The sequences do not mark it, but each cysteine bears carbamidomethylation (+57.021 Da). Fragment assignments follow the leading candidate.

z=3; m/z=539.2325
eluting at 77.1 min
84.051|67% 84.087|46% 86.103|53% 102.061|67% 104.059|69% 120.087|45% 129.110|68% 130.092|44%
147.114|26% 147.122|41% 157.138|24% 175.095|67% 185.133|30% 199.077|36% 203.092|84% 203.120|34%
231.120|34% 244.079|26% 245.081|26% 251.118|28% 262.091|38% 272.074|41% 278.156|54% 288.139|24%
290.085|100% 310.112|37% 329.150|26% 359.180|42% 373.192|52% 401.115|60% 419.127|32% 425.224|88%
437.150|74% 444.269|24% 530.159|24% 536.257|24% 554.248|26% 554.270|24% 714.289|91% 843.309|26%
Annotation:
147.114: y1
278.156: y2
425.224: y3
554.270: y4
714.289: y5
203.092: b2
373.192: b4
536.257: y4-H2O
175.095: a2
329.150: GVGD internal
401.115: EEC-H2O internal
419.127: EEC internal
437.150: CEF internal
ID: MAIGVGDEECEFMK
ID confidence: 0.99
Precursor error: +1.8 ppm | Matched intensity: 39% | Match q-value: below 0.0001 | Protein: Malate:quinone oxidoreductase (mqo, O24913) | Protein positions: 99-112 | Organism: Helicobacter pylori

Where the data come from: Proteins were cut into peptides with trypsin.